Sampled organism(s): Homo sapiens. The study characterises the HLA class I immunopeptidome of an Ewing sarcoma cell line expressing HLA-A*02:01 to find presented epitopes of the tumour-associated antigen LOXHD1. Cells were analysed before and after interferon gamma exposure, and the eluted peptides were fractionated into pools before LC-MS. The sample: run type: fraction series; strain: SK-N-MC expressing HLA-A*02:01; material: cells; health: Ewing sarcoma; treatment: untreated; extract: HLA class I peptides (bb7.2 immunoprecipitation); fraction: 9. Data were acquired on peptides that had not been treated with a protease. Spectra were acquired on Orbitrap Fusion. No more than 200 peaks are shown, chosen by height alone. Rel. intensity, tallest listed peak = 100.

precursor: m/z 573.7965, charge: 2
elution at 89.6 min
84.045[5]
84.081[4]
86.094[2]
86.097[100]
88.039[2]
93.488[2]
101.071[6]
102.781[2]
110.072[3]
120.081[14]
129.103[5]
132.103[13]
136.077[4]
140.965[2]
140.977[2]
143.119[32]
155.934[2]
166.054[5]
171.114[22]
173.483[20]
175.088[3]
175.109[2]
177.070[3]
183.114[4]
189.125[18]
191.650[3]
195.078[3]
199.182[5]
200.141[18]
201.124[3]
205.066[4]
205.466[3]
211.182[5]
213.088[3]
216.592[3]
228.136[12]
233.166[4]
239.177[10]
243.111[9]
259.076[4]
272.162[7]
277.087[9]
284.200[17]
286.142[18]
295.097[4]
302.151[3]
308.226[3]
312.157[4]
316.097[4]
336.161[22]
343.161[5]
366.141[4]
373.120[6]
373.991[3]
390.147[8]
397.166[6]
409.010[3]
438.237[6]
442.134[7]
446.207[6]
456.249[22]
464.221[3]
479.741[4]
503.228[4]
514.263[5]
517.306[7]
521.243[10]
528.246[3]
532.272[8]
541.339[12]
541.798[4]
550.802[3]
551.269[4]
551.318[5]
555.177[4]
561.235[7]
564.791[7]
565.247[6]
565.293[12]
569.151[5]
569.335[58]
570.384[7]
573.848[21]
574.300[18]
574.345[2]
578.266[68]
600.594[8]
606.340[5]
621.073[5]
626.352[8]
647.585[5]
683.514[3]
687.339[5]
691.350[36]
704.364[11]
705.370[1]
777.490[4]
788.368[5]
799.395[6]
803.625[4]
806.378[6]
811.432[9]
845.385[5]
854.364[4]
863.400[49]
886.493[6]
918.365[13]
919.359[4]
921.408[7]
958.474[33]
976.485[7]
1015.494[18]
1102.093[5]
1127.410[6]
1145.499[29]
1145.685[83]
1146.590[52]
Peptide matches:
* GLLGDIGGQM[Oxidation]GL (0.99)
Molecular formula: C48H83N13O17S; Monoisotopic mass: 1145.5751 Da; Bond coverage: 10 of 11; Measured neutral mass: 1145.578 Da; Stretches of unproven order: G1-L2
Fragment matches:
84.05,immonium Q-NH3
86.10,immonium L/I
88.04,immonium D
101.07,immonium Q
132.10,y1
143.12,a2
171.11,b2
177.07,M[Oxidation]G-CO internal
189.13,y2
205.07,M[Oxidation]G internal
228.14,IGG internal
243.11,GGQ internal
272.16,y3-CH4SO
284.20,b3
286.14,LGD internal
336.16,y3
343.16,GDIG internal
390.15,GGQM[Oxidation] internal
438.24,b5-H2O
446.21,y4-H2O
456.25,b5
464.22,y4
514.26,y6-CH4SO
521.24,y5
541.34,a6
541.80,p-CH4SO(2+)
551.32,b6-H2O
561.24,y6-NH3
564.79,p-H2O(2+)
569.34,b6
578.27,y6
626.35,b7
691.35,y7
788.37,y8-H2O
806.38,y8
811.43,b9
845.39,y9-H2O
863.40,y9
958.47,b10
976.49,y10
1015.49,b11
1146.59,p